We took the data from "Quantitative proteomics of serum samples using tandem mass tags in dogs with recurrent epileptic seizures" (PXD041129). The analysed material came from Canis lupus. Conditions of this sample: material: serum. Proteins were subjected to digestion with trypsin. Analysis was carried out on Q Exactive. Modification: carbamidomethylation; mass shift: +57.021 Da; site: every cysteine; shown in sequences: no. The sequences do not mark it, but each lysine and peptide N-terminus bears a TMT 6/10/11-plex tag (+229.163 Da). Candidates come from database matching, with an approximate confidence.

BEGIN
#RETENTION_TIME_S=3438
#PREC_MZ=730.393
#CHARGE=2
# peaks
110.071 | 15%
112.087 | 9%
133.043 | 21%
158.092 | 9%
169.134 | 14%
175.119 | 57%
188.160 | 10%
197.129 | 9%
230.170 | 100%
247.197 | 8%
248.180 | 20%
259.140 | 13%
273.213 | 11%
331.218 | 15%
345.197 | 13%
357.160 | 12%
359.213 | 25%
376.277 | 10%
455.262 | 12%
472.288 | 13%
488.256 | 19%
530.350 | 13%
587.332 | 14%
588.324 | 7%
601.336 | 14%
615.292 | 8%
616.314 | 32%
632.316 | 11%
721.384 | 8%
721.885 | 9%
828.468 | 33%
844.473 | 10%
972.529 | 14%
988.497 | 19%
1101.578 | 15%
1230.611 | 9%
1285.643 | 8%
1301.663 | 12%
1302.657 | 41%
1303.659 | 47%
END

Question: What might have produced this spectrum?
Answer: EEQLVCPVTR
Reliability: secure, 99%
Next best: n/a

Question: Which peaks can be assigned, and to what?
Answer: 175.119 [y1], 472.288 [y4], 632.316 [y5], 844.473 [y7], 972.529 [y8], 1101.578 [y9], 359.213 [b1], 488.256 [b2], 616.314 [b3], 828.468 [b5], 988.497 [b6], 158.092 [y1-17], 259.140 [y2-17], 455.262 [y4-17], 615.292 [y5-17], 331.218 [a1], 588.324 [a3], 721.384 [parent-18(2+)], 721.885 [parent-17(2+)], 169.134 [PV-28 internal], 197.129 [PV internal], 357.160 [VCP internal], 112.087 [immonium R-17], 133.043 [immonium C(cam)], 230.170 [intact tag]

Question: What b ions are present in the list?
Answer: b1, b2, b3, b5 and b6.

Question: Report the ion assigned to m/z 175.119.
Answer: m/z 175.119, ion y1, the last residue (R), charge 1+.

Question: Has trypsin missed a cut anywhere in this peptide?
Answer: No.

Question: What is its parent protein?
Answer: Carboxypeptidase N subunit 2 (CPN2, A0A8I3S7V8), residues 440 to 449; the same sequence is also encoded elsewhere (other genes: 2).